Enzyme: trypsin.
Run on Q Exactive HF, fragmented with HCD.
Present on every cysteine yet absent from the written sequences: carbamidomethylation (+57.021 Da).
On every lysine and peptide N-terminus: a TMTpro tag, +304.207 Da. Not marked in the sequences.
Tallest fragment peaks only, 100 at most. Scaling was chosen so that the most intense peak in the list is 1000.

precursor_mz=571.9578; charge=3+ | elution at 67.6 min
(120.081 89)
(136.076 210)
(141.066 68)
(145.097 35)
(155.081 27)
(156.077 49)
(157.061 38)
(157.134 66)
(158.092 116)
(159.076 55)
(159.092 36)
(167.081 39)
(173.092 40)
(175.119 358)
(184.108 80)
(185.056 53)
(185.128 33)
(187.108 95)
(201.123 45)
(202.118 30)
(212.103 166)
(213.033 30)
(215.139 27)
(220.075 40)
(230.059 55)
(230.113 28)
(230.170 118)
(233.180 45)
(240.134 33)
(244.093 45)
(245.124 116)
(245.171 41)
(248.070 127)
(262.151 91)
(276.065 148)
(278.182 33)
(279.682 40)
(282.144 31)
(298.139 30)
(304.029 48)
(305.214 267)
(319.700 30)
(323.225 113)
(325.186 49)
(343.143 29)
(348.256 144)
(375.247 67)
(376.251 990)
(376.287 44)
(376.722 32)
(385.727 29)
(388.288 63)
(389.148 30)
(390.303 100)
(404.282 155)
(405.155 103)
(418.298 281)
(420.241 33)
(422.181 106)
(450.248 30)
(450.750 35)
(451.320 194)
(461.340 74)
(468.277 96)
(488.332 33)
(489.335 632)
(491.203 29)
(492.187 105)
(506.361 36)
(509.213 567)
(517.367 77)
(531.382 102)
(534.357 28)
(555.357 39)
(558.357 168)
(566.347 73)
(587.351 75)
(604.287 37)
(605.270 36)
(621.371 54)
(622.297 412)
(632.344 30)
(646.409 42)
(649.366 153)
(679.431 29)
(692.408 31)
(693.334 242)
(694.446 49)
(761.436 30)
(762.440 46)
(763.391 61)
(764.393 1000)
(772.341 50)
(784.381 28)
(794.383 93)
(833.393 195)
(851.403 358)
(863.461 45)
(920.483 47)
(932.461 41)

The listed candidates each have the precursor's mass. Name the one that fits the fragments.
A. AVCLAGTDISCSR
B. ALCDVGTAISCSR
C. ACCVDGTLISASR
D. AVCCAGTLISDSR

B
Compare the matched b and y ions: 6 for A, 14 for B, 3 for C and 3 for D.

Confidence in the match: 99%
Annotation:
175.119,y1
262.151,y2
422.181,y3
509.213,y4
622.297,y5
693.334,y6
794.383,y7
851.403,y8
376.251,b1
489.335,b2
649.366,b3
764.393,b4
863.461,b5
920.483,b6
158.092,y1-NH3
245.124,y2-NH3
405.155,y3-NH3
491.203,y4-H2O
492.187,y4-NH3
604.287,y5-H2O
605.270,y5-NH3
833.393,y8-H2O
932.461,y9-H2O
348.256,a1
461.340,a2
621.371,a3
141.066,internal GT-H2O
145.097,internal TA-CO
155.081,internal TA-H2O
157.134,internal AI-CO
159.076,internal GT
173.092,internal TA
185.128,internal AI
201.123,internal IS
212.103,internal GTA-H2O
220.075,internal SC-CO
230.059,internal SC-H2O
230.113,internal GTA
248.070,internal SC
276.065,internal CD
389.148,internal LCD
305.214,cleaved tag